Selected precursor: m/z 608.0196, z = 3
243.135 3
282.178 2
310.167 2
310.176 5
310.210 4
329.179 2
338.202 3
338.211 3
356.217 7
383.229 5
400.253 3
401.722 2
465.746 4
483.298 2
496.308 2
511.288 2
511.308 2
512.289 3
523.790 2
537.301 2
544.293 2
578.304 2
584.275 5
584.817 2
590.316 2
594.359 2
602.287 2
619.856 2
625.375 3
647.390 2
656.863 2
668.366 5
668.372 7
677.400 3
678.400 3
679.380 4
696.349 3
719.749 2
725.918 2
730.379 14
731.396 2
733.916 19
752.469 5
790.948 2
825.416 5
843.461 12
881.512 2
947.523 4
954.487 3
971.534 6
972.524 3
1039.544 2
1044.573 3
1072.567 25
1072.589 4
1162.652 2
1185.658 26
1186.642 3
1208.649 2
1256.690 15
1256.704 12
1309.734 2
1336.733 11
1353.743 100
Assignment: ELILPALTQIKEYYK (99%)
PTMs: none; Formula: C87H140N18O24; Theoretical neutral mass: 1821.0288 Da; Share of listed intensity explained: 68%
Marked peaks: 243.135 (b2) | 310.176 (y2) | 338.211 (b3-18) | 356.217 (b3) | 383.229 (int. PALT) | 511.288 (int. PALTQ) | 584.275 (y4-18) | 584.817 (y9-17^2) | 602.287 (y4) | 668.366 (y11-18^2) | 730.379 (y5) | 733.916 (y12^2) | 843.461 (y6) | 954.487 (y7-17) | 971.534 (y7) | 1072.567 (y8) | 1185.658 (y9) | 1256.690 (y10) | 1336.733 (y11-17) | 1353.743 (y11)

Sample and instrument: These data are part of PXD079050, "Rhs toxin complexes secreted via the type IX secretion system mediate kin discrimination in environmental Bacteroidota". The sample analysed here came from Chryseobacterium nematophagum. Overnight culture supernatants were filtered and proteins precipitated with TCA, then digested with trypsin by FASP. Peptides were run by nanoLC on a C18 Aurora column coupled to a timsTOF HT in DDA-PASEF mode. Sample details: material: culture supernatant (secreted proteins); time: overnight culture; extract: TCA precipitation. The digesting enzyme was trypsin. The instrument in this experiment was timsTOF HT.